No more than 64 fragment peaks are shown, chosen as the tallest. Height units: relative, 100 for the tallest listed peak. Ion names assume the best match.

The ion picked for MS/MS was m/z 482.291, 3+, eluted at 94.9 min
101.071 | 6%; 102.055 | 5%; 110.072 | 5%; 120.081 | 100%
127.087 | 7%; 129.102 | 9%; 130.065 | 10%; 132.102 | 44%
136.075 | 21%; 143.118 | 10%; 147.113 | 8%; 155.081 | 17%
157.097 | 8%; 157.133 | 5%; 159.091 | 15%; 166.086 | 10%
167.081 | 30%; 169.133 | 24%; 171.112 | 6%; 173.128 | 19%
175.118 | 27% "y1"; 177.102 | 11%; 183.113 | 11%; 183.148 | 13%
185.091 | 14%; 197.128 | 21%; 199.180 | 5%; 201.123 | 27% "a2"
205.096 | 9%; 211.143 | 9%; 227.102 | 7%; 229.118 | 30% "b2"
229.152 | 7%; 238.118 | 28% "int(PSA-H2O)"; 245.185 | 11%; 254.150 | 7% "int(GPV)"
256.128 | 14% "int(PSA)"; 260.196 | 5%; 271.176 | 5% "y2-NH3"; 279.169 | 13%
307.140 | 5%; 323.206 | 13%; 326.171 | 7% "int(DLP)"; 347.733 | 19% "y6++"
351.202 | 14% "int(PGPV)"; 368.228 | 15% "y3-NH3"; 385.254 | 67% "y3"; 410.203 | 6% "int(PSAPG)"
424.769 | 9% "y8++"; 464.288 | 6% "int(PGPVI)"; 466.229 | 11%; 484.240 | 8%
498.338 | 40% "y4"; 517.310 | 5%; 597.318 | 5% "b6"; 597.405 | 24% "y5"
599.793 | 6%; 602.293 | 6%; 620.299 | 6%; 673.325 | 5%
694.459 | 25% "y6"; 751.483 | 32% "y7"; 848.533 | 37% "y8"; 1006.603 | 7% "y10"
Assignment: LDLPSAPGPVIPIR (confidence 0.99)
Mods: none
Explained intensity: 44%
Bonds covered: 9 of 13
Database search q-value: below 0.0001
Protein match: Myomesin 1A (skelemin) (myom1a, A0A8M1NUG4)
Measured neutral mass: 1443.851 Da
Order taken from the database: L1-D2, L3-P4, S5-A6, P12-I13

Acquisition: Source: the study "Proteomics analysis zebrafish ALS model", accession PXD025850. Source organism: Danio rerio. Recorded for this sample: material: whole larvae; time: 6 days post fertilization. Digest: trypsin. Mass spectrometer used: Q Exactive.